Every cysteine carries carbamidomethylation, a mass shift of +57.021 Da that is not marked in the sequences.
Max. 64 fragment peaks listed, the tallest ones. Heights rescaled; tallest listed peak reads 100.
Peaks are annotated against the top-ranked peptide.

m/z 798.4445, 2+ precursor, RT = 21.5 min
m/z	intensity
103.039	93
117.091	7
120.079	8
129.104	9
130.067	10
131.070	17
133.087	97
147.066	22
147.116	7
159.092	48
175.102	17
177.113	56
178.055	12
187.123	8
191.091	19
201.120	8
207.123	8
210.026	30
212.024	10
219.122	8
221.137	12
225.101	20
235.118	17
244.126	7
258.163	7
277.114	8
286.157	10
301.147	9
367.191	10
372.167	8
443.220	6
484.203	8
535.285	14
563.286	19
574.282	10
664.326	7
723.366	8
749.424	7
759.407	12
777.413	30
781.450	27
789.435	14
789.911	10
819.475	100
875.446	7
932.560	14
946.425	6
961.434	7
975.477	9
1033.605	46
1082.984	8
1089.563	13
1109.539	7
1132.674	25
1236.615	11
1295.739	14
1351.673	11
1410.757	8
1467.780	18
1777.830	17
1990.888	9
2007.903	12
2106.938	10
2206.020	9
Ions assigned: 819.475 [y7], 932.560 [y8], 1033.605 [y9], 1132.674 [y10], 1295.739 [y11], 1410.757 [y12], 1467.780 [y13], 301.147 [b3], 563.286 [b5], 664.326 [b6], 777.413 [b7], 535.285 [y4-NH3], 759.407 [b7-H2O], 749.424 [a7], 789.435 [prec-H2O++]
Leading candidate: KGDYVTIPIGTIYR, 99%
Theoretical neutral mass: 1594.8719 Da
Measured neutral mass: 1594.874 Da

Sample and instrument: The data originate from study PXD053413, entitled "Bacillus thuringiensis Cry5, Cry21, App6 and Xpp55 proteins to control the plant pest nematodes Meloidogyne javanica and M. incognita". Sample source (organism): Bacillus thuringiensis. Enzyme used for proteolysis: trypsin. Acquisition instrument: TripleTOF 6600.